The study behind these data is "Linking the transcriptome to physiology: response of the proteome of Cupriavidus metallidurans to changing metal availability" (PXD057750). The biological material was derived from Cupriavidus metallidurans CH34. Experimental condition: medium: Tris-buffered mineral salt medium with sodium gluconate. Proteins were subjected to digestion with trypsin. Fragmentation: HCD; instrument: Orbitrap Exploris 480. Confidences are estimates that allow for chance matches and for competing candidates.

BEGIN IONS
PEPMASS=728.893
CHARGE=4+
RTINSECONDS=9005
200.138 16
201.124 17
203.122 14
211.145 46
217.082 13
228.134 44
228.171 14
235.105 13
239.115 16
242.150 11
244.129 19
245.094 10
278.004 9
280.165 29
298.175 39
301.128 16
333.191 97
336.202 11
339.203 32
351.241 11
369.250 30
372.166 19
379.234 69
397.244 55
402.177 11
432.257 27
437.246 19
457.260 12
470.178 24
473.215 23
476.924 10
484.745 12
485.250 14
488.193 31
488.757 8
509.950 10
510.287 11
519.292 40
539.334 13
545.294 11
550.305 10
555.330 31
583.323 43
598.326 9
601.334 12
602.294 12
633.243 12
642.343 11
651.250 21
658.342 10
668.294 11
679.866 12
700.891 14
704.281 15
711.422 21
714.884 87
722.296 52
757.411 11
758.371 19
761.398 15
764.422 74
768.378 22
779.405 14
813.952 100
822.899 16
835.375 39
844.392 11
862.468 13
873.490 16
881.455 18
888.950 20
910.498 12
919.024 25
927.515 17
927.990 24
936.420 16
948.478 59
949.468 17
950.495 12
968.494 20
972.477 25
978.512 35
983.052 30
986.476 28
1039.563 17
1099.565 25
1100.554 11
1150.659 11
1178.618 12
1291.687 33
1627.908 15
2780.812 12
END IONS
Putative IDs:
  LPEHYGALSPILHVVPLQLLAYHTAC(+57.02) [99%]
Calculated monoisotopic mass: 2911.5419 Da
Cleavages seen: 16 of 25
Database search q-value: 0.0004
Protein: Glutamine--fructose-6-phosphate aminotransferase [isomerizing] (glmS, Q1LS03)
Location: 568-593
Taxon: Cupriavidus metallidurans
Order not shown by the fragments: L1-P2, E3-A7, P10-I11, H23-C26
Peak identities: 211.145 -> b2, 242.150 -> internal-GAL, 280.165 -> internal-LSP-H2O, 298.175 -> internal-LSP, 336.202 -> internal-HVV, 339.203 -> internal-PLQ, 372.166 -> internal-AYH, 402.177 -> internal-YHT, 470.178 -> y4-H2O, 473.215 -> internal-AYHT, 476.924 -> b13³⁺, 484.745 -> b9²⁺, 485.250 -> internal-LAYH, 488.193 -> y4, 509.950 -> b14³⁺, 510.287 -> b14³⁺+i, 633.243 -> y5-H2O, 651.250 -> y5, 704.281 -> y6-H2O, 714.884 -> b13²⁺, 722.296 -> y6, 764.422 -> b14²⁺, 768.378 -> b7, 813.952 -> b15²⁺, 835.375 -> y7, 862.468 -> b16²⁺, 881.455 -> b8, 919.024 -> b17²⁺, 948.478 -> y8, 968.494 -> b9, 983.052 -> b18²⁺, 1178.618 -> b11, 1291.687 -> b12